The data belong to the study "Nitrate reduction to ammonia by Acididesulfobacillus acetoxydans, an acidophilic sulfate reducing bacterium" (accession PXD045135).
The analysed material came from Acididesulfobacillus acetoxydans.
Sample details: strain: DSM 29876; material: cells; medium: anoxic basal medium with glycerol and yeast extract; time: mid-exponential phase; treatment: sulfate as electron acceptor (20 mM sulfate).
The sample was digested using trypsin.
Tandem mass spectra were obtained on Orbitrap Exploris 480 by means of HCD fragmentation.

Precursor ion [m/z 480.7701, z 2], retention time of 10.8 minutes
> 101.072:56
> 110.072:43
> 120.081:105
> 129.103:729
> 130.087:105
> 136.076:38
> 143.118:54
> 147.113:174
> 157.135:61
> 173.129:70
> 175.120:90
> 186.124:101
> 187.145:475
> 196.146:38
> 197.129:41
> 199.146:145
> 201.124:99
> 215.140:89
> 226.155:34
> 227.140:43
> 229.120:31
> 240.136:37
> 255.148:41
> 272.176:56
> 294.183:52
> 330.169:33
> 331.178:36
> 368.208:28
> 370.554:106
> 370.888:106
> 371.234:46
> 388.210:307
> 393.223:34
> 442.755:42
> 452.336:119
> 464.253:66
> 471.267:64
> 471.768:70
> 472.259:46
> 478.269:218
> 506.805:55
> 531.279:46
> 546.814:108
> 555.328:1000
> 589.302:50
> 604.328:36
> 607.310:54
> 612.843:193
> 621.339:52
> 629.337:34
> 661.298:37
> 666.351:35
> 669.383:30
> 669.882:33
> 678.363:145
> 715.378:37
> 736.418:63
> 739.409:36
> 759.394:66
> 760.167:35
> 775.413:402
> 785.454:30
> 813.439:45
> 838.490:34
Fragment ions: 175.120 = y1, 621.339 = y5, 678.363 = y6, 775.413 = y7, 388.210 = y7^2, 186.124 = b2, 471.768 = precursor-18^2, 472.259 = precursor-17^2, 120.081 = imm(F)
Top hit: GKPGGFLER
Conf.: strong
Not ruled out: none
Modified residues: none | Molecular formula: C43H69N13O12 | Calculated monoisotopic mass: 959.5189 Da | Protein's organism: Acididesulfobacillus acetoxydans | Residues whose order the peaks leave open: G1-K2, G5-E8